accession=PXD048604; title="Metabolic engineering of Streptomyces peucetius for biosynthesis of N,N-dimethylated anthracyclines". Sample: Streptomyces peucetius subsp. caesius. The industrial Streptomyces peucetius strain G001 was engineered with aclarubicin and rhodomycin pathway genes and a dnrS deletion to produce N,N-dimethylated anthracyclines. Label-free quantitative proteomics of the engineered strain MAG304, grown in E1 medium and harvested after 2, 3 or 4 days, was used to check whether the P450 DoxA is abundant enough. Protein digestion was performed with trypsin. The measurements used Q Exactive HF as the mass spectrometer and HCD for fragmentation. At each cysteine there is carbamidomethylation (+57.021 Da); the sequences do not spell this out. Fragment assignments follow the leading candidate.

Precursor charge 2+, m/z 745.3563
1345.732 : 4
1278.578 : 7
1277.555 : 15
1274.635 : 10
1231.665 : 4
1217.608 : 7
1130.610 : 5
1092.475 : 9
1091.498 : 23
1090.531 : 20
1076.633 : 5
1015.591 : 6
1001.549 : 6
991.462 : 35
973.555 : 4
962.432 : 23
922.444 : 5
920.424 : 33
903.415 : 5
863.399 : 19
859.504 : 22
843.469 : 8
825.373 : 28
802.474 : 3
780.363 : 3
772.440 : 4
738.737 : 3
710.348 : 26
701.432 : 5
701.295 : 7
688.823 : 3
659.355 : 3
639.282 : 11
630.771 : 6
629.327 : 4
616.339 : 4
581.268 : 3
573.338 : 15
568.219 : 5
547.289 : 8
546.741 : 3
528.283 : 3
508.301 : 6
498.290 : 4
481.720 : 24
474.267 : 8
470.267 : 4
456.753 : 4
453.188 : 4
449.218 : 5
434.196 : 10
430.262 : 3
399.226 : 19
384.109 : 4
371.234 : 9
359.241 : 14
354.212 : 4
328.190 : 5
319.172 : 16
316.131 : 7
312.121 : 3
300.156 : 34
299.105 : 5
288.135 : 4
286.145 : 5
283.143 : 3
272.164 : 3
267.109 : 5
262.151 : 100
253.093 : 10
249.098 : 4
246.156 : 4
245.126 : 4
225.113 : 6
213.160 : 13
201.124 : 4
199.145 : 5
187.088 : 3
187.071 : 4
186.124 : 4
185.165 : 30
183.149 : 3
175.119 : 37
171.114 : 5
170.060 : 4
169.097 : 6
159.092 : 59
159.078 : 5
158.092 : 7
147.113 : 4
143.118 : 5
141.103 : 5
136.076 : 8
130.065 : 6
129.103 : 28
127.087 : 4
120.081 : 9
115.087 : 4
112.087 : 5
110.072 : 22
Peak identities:
  175.119 y1
  262.151 y2
  434.196 y4
  547.289 y5
  710.348 y6
  825.373 y7
  962.432 y8
  481.720 y8(2+)
  1277.555 y10
  639.282 y10(2+)
  213.160 b2
  528.283 b4
  780.363 b6
  158.092 y1-17
  245.126 y2-17
  630.771 y10-17(2+)
  185.165 a2
  143.118 LG-28 internal
  171.114 LG internal
  249.098 EH-18 internal
  253.093 HD internal
  267.109 EH internal
  288.135 WE-28 internal
  316.131 WE internal
  453.188 WEH internal
  568.219 WEHD internal
  110.072 immonium H
  112.087 immonium R-17
  136.076 immonium Y
  159.092 immonium W
Interpretation: LVWEHDYLGDSR - high, 99%
Elemental formula: C67H96N18O21 | Precursor mass error: -1.1 ppm | Backbone bonds with an ion: 8 of 11 | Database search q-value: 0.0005 | From protein: Two-component system response regulator AfsQ1 (afsQ1, A0ABY6IHY3) | Location: 177-188 | Taxon: Streptomyces peucetius